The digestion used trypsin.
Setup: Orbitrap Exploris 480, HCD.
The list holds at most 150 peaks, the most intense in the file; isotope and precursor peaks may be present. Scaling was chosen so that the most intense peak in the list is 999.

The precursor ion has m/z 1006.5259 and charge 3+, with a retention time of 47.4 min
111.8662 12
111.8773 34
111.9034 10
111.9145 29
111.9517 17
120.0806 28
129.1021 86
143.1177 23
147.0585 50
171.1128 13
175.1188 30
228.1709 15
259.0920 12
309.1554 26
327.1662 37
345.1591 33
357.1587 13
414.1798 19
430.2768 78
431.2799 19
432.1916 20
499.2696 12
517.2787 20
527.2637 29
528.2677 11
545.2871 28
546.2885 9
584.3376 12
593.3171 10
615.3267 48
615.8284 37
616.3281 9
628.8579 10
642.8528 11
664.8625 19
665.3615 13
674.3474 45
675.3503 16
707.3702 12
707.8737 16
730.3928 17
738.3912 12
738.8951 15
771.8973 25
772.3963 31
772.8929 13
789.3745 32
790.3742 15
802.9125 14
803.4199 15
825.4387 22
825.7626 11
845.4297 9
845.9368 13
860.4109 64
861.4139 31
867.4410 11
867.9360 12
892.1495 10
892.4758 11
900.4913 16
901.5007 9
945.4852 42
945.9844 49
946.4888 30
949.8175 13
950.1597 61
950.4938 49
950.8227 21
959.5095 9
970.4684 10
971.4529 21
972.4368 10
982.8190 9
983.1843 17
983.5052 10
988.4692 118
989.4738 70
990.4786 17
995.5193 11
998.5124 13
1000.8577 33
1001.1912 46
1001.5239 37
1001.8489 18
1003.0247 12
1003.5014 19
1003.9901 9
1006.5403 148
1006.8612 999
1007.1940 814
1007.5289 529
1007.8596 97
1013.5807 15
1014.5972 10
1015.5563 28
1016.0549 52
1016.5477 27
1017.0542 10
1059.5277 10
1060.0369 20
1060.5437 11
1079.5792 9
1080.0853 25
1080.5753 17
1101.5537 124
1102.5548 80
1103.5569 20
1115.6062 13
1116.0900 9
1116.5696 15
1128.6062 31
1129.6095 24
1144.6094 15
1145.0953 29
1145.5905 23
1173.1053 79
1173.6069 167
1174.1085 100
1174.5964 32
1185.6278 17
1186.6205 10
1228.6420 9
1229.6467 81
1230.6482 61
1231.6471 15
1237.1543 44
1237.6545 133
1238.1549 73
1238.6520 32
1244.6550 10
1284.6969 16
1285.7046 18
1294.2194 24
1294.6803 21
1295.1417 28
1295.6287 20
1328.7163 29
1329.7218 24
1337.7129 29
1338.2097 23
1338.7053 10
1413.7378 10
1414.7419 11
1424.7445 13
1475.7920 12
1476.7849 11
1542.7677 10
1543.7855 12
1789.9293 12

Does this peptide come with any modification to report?
Yep: propionamide on C3.

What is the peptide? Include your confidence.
{"GIC(pam)SIKGGLLDGVEEFVKIQADEDGVVR": "90%"}

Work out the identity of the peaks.
  120.0806 immonium F
  143.1177 a2
  171.1128 b2
  175.1188 y1
  228.1709 int(VK)
  259.0920 int(EE)
  345.1591 b3
  414.1798 b4-18
  430.2768 y4
  431.2799 y4 isotope
  432.1916 b4
  527.2637 b5-18
  528.2677 b5-18 isotope
  593.3171 b12^2
  615.3267 y11^2
  615.8284 y11^2 isotope
  616.3281 y11^2 2nd isotope
  642.8528 b13^2
  664.8625 y12^2
  665.3615 y12^2 isotope
  674.3474 y6
  675.3503 y6 isotope
  707.3702 b14^2
  707.8737 b14^2 isotope
  730.3928 b7
  738.3912 y13^2
  738.8951 y13^2 isotope
  771.8973 b15^2
  772.3963 b15^2 isotope
  772.8929 b15^2 2nd isotope
  789.3745 y7
  790.3742 y7 isotope
  802.9125 y14^2
  803.4199 y14^2 isotope
  845.4297 b16^2
  845.9368 b16^2 isotope
  860.4109 y8
  861.4139 y8 isotope
  867.4410 y15^2
  867.9360 y15^2 isotope
  900.4913 b9
  901.5007 b9 isotope
  945.4852 y17^2
  945.9844 y17^2 isotope
  946.4888 y17^2 2nd isotope
  949.8175 y26^3
  970.4684 y9-18
  971.4529 y9-17
  988.4692 y9
  989.4738 y9 isotope
  990.4786 y9 2nd isotope
  1000.8577 parent-17^3
  1001.1912 parent-17^3 isotope
  1001.5239 parent-17^3 2nd isotope
  1013.5807 b10
  1015.5563 b19^2
  1016.0549 b19^2 isotope
  1016.5477 b19^2 2nd isotope
  1017.0542 b19^2 3rd isotope
  1059.5277 y19^2
  1060.0369 y19^2 isotope
  1060.5437 y19^2 2nd isotope
  1079.5792 b20^2
  1101.5537 y10
  1102.5548 y10 isotope
  1103.5569 y10 2nd isotope
  1116.0900 y20^2
  1128.6062 b11
  1129.6095 b11 isotope
  1173.1053 y22^2
  1173.6069 y22^2 isotope
  1174.1085 y22^2 2nd isotope
  1185.6278 b12
  1229.6467 y11
  1230.6482 y11 isotope
  1231.6471 y11 2nd isotope
  1284.6969 b13
  1285.7046 b13 isotope
  1328.7163 y12
  1329.7218 y12 isotope
  1413.7378 b14
  1414.7419 b14 isotope
  1475.7920 y13
  1476.7849 y13 isotope
  1542.7677 b15